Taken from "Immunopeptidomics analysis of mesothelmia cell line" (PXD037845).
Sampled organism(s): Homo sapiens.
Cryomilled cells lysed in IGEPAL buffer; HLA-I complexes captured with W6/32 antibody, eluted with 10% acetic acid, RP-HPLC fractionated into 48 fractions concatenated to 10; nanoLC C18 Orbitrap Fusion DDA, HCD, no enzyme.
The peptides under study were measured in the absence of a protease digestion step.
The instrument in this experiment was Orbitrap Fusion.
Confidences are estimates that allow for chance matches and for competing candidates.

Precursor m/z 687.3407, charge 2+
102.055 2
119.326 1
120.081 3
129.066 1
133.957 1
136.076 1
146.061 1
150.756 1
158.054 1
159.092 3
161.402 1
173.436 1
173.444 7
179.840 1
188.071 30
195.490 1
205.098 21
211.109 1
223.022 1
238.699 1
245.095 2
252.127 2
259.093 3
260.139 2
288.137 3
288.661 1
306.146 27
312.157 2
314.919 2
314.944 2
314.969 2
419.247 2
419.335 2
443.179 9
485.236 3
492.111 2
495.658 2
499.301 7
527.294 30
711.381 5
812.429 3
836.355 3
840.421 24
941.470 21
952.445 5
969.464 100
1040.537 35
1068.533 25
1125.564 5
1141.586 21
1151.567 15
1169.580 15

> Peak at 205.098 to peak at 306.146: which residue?
It works out to 101.048, which fits threonine (T) (residue mass 101.048).

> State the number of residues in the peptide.
Length: 11 residues.

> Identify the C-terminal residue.
Tryptophan, i.e. W.

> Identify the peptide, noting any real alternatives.
RELQPSEEVTW
Confidence in the match: high, 99%

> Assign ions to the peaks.
102.055	immonium E
159.092	immonium W
205.098	y1
259.093	internal-EE
288.137	y2-18
306.146	y2
443.179	internal-PSEE
485.236	b8^2
499.301	a4
527.294	b4
711.381	b6
812.429	a7
840.421	b7
941.470	a8
952.445	b8-17
969.464	b8
1040.537	a9
1068.533	b9
1141.586	a10
1151.567	b10-18
1169.580	b10